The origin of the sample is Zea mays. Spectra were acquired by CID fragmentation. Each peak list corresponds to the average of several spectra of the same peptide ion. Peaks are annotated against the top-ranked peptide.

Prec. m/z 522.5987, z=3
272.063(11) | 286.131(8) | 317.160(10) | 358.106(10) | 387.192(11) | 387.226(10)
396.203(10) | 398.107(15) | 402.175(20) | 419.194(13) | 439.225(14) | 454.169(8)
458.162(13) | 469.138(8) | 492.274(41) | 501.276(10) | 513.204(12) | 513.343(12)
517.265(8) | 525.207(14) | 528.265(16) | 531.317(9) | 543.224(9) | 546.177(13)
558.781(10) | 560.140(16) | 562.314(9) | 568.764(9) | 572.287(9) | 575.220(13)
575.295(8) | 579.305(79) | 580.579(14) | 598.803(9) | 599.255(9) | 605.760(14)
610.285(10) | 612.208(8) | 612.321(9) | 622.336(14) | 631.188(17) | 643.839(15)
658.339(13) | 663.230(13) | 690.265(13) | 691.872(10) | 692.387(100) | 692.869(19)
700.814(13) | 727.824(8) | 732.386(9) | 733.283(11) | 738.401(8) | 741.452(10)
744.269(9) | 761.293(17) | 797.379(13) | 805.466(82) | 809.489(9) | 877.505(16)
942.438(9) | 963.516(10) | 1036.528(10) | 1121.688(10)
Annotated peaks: [(286.131, "int(SPT)"), (402.175, "b4"), (492.274, "y4"), (513.204, "b5-17"), (579.305, "y5"), (690.265, "b6"), (692.387, "y6"), (744.269, "b7-17"), (761.293, "b7"), (805.466, "y7"), (1036.528, "y9")]
Top candidate: GC[Carbamidomethyl]ALQC[Carbamidomethyl]AILSPTFK
P(correct): 99%
Modified residues: carbamidomethylation on C2 and carbamidomethylation on C6; Chemical formula: C68H112N18O20S2; Theoretical neutral mass: 1564.7742 Da; Bond coverage: 7 of 13; Order not shown by the fragments: G1-L4, P11-K14